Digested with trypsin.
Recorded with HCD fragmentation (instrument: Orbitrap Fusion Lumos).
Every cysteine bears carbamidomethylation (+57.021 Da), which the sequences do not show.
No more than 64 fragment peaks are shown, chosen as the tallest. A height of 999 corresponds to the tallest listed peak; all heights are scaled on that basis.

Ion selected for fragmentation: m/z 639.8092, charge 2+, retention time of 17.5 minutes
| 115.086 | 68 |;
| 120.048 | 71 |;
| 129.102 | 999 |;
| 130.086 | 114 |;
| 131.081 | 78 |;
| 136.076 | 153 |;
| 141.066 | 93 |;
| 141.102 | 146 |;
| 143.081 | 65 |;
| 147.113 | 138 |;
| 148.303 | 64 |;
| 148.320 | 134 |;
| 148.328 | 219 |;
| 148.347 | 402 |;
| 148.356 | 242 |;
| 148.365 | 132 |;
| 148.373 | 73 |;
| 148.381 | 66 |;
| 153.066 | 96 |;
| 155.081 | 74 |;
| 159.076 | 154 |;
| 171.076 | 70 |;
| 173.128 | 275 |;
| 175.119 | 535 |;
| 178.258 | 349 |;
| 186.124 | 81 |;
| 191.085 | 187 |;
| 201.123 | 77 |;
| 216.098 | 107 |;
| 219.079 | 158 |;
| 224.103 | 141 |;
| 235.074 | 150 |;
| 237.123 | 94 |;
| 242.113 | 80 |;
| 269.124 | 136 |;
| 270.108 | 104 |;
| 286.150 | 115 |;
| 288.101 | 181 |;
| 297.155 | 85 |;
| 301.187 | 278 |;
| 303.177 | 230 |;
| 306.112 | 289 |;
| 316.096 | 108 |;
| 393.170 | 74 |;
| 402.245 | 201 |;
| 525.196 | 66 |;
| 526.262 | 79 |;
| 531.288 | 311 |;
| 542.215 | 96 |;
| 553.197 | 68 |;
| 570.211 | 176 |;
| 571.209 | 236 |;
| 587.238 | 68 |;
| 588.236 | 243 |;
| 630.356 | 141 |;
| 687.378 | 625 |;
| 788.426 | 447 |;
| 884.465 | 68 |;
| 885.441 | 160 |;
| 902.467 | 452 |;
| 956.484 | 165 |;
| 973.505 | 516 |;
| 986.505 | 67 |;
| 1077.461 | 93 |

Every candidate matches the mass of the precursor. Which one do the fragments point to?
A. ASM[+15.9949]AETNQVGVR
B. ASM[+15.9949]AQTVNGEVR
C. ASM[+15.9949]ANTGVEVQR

C. Ion matches (b and y): 5 for A, 5 for B and 11 for C.

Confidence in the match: almost certain
Assigned peaks: 175.119 y1; 303.177 y2; 402.245 y3; 531.288 y4; 630.356 y5; 687.378 y6; 788.426 y7; 902.467 y8; 973.505 y9; 159.076 b2; 306.112 b3; 286.150 y2-NH3; 884.465 y8-H2O; 885.441 y8-NH3; 956.484 y9-NH3; 141.066 b2-H2O; 242.113 b3-CH4SO; 288.101 b3-H2O; 131.081 a2; 191.085 internal M[+15.9949]A-CO; 216.098 internal NT; 219.079 internal M[+15.9949]A; 235.074 internal SM[+15.9949]